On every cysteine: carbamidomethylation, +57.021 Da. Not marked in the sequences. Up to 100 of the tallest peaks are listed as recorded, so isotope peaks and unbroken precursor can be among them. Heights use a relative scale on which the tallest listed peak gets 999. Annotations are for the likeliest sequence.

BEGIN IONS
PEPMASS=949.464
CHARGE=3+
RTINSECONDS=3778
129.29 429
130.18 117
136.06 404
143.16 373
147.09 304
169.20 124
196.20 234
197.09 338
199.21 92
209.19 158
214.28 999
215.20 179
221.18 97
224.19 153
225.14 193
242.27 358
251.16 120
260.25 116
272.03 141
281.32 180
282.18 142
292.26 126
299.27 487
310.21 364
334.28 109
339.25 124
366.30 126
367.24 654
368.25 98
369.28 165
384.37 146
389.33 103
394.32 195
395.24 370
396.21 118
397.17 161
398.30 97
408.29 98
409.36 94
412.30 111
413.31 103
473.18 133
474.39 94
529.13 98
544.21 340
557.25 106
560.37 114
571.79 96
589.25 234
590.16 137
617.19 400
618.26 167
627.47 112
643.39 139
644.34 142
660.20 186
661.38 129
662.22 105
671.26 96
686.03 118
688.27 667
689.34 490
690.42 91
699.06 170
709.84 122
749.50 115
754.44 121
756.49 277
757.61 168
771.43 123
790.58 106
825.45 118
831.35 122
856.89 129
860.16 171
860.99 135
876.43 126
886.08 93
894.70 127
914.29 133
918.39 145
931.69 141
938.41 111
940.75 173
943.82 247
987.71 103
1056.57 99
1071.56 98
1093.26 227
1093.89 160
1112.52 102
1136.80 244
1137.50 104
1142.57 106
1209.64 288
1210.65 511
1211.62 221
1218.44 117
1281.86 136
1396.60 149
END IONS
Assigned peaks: 147.09 y1 +K | 310.21 y2 +Y | 473.18 y3 +Y | 544.21 y4 +A | 643.39 y5 +V | 771.43 y6 +Q | 1056.57 y8 +RE | 1396.60 y11 +PQD | 699.06 y11 2+ | 749.50 y12 2+ +T | 987.71 y16 2+ | 1093.26 y18 2+ +PN | 1136.80 y19 2+ +S | 1218.44 y20 2+ +Y | 242.27 b2 +QI | 299.27 b3 +G | 412.30 b4 +I | 754.44 y6-NH3 | 224.19 b2-H2O | 225.14 b2-NH3 | 394.32 b4-H2O | 395.24 b4-NH3 | 557.25 b5-H2O | 644.34 b6-H2O | 214.28 a2 | 943.82 p-H2O 3+ | 136.06 Y immonium | 396.21 b4-NH3 iso1
Matches:
1) QIGIYSPNGQQYTPQDREQVAYYK | almost certain, 99%
Chemical formula: C127H188N34O41 | Intensity explained: 35% | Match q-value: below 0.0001 | Neutral mass: 2845.370 Da | Order not shown by the fragments: Q1-I2, P7-N8, G9-Y12, P14-D16, R17-E18

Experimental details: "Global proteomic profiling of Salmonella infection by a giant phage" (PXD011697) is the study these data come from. Biological source: Salmonella phage SPN3US. Recorded for this sample: material: cells; medium: M9CA medium with glucose. The proteins underwent trypsin digestion. Instrument used: Orbitrap Fusion Lumos. The fragment scans are low resolution (about ±0.5 m/z).